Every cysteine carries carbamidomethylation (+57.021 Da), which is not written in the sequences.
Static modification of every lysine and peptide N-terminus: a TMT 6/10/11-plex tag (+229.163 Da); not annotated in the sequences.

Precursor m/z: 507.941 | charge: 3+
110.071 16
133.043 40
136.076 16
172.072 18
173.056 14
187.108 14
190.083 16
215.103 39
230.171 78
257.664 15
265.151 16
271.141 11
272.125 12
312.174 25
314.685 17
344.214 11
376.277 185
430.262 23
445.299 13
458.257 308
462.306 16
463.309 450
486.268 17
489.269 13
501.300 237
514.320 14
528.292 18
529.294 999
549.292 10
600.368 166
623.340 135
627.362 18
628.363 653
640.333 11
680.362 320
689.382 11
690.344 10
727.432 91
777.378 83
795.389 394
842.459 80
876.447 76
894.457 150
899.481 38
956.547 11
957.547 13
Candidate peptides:
* GGNAVVDGCSK	99%
Modified residues: only the fixed ones; Monoisotopic mass: 1520.8023 Da; Protein match: Glutamate--cysteine ligase catalytic subunit (Gclc, P97494)
Peak assignments:
529.294 b4
628.363 b5
463.309 y2
795.389 y5
680.362 y4
458.257 b3
501.300 a4
376.277 y1
600.368 a5
894.457 y6
623.340 y3
727.432 b6
777.378 y5-H2O
842.459 b7
230.171 tag ion
876.447 y6-H2O
133.043 Imm-C(cam)
215.103 int. VD
899.481 b8
312.174 y3++
430.262 a3
172.072 int. GN
173.056 int. DG
187.108 int. VD-CO
445.299 y2-H2O
272.125 int. VDG
344.214 b2

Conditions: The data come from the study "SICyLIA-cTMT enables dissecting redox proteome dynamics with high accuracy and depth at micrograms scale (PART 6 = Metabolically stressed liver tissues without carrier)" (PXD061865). Derived from Mus musculus. This study develops SICyLIA-TMT, which labels reduced and reversibly oxidized cysteines with light and heavy iodoacetamide and multiplexes samples with TMT, to quantify cysteine oxidation and protein levels together. This part measures liver tissue from leptin-deficient obese ob/ob mice and lean wild-type mice without a carrier channel, with all samples mixed in one TMT set. Sample conditions: strain: C57BL/6J background; material: liver; tmt channels: wild type and ob/ob mouse livers. Digest: trypsin. The mass spectrometer was Orbitrap Fusion Lumos. Multiply charged fragments may be listed at their singly charged m/z, since the data were charge-deconvoluted.